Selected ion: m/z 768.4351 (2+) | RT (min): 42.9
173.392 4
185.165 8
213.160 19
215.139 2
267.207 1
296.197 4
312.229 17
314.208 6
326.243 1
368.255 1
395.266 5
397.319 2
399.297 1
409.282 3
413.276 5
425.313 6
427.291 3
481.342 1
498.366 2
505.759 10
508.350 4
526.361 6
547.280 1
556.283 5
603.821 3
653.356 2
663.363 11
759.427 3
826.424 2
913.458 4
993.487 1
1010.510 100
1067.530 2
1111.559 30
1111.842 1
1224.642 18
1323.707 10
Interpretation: VIVLTPSYPPFFR
ID confidence: almost certain, 99%
Theoretical neutral mass: 1534.8548 Da; Precursor error: +0.6 ppm; Bonds covered: 7 of 12; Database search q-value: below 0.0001; Taxon: Ferrimicrobium acidiphilum; Observed mass: 1534.856 Da; Order taken from the database: V1-I2, P9-R13
Fragment assignments: 663.363 [y5]; 826.424 [y6]; 913.458 [y7]; 1010.510 [y8]; 505.759 [y8++]; 1111.559 [y9]; 556.283 [y9++]; 1224.642 [y10]; 1323.707 [y11]; 213.160 [b2]; 312.229 [b3]; 425.313 [b4]; 526.361 [b5]; 993.487 [y8-NH3]; 547.280 [y9-H2O++]; 603.821 [y10-H2O++]; 653.356 [y11-H2O++]; 508.350 [b5-H2O]; 185.165 [a2]; 397.319 [a4]; 498.366 [a5]; 759.427 [precursor-H2O++]; 215.139 [LT internal]; 296.197 [VLT-H2O internal]; 314.208 [VLT internal]; 326.243 [IVL internal]; 427.291 [IVLT internal]

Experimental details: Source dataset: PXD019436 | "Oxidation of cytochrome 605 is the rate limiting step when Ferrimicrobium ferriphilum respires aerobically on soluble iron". Sample species: Ferrimicrobium acidiphilum DSM 19497. Proteins were digested with trypsin. The instrument was Orbitrap Fusion, and the fragmentation method was HCD.